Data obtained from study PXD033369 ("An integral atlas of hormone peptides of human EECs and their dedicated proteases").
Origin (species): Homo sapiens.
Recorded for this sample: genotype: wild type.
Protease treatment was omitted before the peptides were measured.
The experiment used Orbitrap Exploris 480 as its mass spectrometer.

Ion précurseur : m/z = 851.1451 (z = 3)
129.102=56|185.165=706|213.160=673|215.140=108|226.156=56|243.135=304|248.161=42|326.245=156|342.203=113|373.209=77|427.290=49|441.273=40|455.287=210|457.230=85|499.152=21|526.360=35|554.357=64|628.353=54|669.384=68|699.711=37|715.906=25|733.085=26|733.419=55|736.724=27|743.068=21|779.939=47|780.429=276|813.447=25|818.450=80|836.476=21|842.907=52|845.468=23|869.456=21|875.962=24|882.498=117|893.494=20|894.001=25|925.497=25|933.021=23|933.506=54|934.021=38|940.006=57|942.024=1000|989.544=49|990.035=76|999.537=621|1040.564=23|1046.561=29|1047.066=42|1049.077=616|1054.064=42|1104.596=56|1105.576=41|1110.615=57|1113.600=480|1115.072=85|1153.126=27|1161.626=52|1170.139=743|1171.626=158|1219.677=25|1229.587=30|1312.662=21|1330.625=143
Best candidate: LVLEVDPNIQAVRTQEKEQIKT (prob. 99%)
Modified residues: none; Molecular formula: C111H191N31O37; Share of listed intensity explained: 81%; Bond coverage: 12 of 21; Protein: Keratin, type II cytoskeletal 8 (KRT8, P05787); Observed mass: 2550.413 Da
Fragment assignments:
ion	m/z
y2	248.16
y9	1104.60
y12++	715.91
y13++	779.94
y14++	836.48
y15++	893.49
y16++	942.02
y17++	999.54
y18++	1049.08
y19++	1113.60
y20++	1170.14
y20+++	780.43
y21++	1219.68
y21+++	813.45
b2	213.16
b3	326.25
b4	455.29
b5	554.36
b6	669.38
y16-H2O++	933.02
y16-NH3++	933.51
y18-NH3++	1040.56
y20-NH3++	1161.63
a2	185.17
a4	427.29
a5	526.36
parent-NH3+++	845.47
internal LE-CO	215.14
internal LE	243.14
internal VLE	342.20
internal VLEV	441.27
internal LEVD	457.23
y15++ 13C	894.00